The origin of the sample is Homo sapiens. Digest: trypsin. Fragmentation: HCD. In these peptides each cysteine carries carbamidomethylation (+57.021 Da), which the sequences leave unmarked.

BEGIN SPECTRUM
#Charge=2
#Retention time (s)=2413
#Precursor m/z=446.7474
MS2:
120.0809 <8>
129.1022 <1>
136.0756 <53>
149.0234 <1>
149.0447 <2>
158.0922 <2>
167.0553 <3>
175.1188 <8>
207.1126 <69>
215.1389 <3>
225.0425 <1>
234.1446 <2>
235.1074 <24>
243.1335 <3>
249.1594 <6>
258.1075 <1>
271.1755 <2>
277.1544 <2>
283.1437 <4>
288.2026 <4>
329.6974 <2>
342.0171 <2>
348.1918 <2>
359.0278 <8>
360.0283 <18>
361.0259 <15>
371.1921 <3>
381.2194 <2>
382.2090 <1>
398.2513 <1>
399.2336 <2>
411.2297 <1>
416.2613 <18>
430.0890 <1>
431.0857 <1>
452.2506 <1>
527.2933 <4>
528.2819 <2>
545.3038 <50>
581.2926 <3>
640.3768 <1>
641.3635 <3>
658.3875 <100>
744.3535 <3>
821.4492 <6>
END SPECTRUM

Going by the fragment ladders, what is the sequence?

Precursor: m/z 446.7474; charge: 2+; neutral mass: 891.480 Da.

y-ion series, C-terminus onward, starting at 19.018 (water plus a proton):
y1 175.1188: +156.1010 = R
y2 288.2026: +113.0838 = L/I
y3 416.2613: +128.0587 = Q
y4 545.3038: +129.0425 = maybe E
y5 658.3875: +113.0837 = L/I
y6 821.4492: +163.0617 = Y
Delta (MH+ - last y): 71.04 = A

Stepping through the b ions from the N-terminus, beginning from a proton (1.007):
b2 235.1074: +234.1001 = possibly A + Y, or F + S, or H + P
b3 348.1918: +113.0844 = L/I

Sequence with mass gaps: AYL{129.0425}QLR. L stands for leucine or isoleucine, which have the same mass.

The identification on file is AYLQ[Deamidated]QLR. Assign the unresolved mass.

Gap 129.0425 -> Q[Deamidated] (129.043)
Whole peptide: calculated 891.481 Da, measured 891.480.

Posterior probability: 99%
Fragment annotation: 175.1188 = y1, 288.2026 = y2, 416.2613 = y3, 545.3038 = y4, 658.3875 = y5, 329.6974 = y5(2+), 821.4492 = y6, 411.2297 = y6(2+), 235.1074 = b2, 348.1918 = b3, 158.0922 = y1-17, 271.1755 = y2-17, 398.2513 = y3-18, 399.2336 = y3-17, 527.2933 = y4-18, 528.2819 = y4-17, 641.3635 = y5-17, 207.1126 = a2, 215.1389 = int(LQ[Deamidated]-28), 243.1335 = int(LQ[Deamidated]), 249.1594 = int(YL-28), 258.1075 = int(Q[Deamidated]Q), 277.1544 = int(YL), 371.1921 = int(LQ[Deamidated]Q), 136.0756 = immonium Y